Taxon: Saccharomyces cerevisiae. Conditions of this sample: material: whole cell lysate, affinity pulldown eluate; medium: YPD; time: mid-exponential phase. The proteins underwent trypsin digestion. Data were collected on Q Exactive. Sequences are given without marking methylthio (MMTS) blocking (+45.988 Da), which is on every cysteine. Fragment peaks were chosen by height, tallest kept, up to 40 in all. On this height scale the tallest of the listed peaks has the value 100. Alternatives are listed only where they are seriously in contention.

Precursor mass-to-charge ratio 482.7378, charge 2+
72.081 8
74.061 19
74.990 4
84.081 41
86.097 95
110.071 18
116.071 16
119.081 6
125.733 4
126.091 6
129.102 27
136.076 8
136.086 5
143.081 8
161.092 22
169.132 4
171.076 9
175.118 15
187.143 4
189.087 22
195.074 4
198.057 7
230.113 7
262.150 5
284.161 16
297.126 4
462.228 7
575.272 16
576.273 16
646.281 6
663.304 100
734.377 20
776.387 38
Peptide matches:
#1 STISNSAER | high, 99%
Molecular formula: C37H65N13O17
Calculated monoisotopic mass: 963.4621 Da
Precursor mass error: -1.1 ppm
Explained intensity: 62%
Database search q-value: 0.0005
Protein match: Uncharacterized protein YNL144C (YNL144C, P53907)
Residues: 531-539
Protein's organism: Saccharomyces cerevisiae
Neutral mass: 963.461 Da
Peaks accounted for: 175.118 (y1) | 462.228 (y4) | 576.273 (y5) | 663.304 (y6) | 776.387 (y7) | 189.087 (b2) | 646.281 (y6-NH3) | 171.076 (b2-H2O) | 284.161 (b3-H2O) | 161.092 (a2) | 74.061 (Imm-T) | 86.097 (Imm-L/I)